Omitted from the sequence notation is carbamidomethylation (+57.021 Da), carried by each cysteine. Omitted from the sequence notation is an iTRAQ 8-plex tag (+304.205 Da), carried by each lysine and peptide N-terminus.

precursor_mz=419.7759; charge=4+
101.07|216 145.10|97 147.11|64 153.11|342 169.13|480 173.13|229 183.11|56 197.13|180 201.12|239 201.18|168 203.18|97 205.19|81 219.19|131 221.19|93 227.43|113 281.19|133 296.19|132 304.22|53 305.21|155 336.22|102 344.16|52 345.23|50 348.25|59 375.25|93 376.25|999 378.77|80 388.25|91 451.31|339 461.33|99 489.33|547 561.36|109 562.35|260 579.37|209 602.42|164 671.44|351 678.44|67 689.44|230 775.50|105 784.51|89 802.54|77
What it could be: {"ALLSLVPVQK": "very strong"}
PTMs: only the fixed ones
Matched intensity: 76%
Backbone bonds with an ion: 9 of 9
Order not fixed by the main ion series: none
Identified fragments: y1 +K at 451.31, y2 +Q at 579.37, y3 +V at 678.44, y4 +P at 775.50, y4^2+ at 388.25, b1 +A at 376.25, b2 +L at 489.33, b3 +L at 602.42, b4 +S at 689.44, b5 +L at 802.54, y2-H2O at 561.36, y2-NH3 at 562.35, b4-H2O at 671.44, b5-H2O at 784.51, a1 at 348.25, a2 at 461.33, internal VP-CO at 169.13, internal LS-CO at 173.13, internal LS-H2O at 183.11, internal VP at 197.13, internal LS at 201.12, internal VPV at 296.19, Imm-Q at 101.07, tag ion at 305.21

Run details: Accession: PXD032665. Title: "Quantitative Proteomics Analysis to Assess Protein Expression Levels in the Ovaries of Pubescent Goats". Organism of origin: Capra hircus. Recorded for this sample: strain: Anhui white goat; material: ovary; itraq mix: prepubertal and pubertal ovaries. Digestion: trypsin. Instrument: Q Exactive HF.